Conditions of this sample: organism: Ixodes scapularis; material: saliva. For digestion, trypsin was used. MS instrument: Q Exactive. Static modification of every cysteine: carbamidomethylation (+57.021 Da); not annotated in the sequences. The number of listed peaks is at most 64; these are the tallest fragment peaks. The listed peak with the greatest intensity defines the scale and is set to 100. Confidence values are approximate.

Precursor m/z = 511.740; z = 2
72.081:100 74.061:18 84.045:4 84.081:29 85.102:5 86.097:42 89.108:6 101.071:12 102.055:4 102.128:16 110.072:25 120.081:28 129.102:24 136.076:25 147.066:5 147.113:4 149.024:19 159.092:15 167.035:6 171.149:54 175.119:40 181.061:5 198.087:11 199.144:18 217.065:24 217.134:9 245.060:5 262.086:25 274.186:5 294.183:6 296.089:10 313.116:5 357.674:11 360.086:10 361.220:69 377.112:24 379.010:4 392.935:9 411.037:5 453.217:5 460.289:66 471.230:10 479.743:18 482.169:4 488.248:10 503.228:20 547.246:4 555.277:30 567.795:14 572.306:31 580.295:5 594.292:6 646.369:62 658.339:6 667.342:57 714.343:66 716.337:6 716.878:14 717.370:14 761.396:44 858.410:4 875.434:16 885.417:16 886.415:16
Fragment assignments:
175.119 → y1
274.186 → y2
361.220 → y3
460.289 → y4
646.369 → y5
761.396 → y6
875.434 → y7
262.086 → b2
377.112 → b3
858.410 → y7-NH3
198.087 → b2-CH4SO
245.060 → b2-NH3
313.116 → b3-CH4SO
360.086 → b3-NH3
479.743 → p-CH4SO^2+
503.228 → p-NH3^2+
72.081 → Imm-V
159.092 → Imm-W
Proposed peptide: M(+15.99)NDWVSVR (secure, 99%)
Theoretical neutral mass: 1021.4651 Da
Matched intensity: 42%
Bonds covered: 7 of 7
Species: Ixodes scapularis
Neutral mass: 1021.465 Da
Order not fixed by the main ion series: none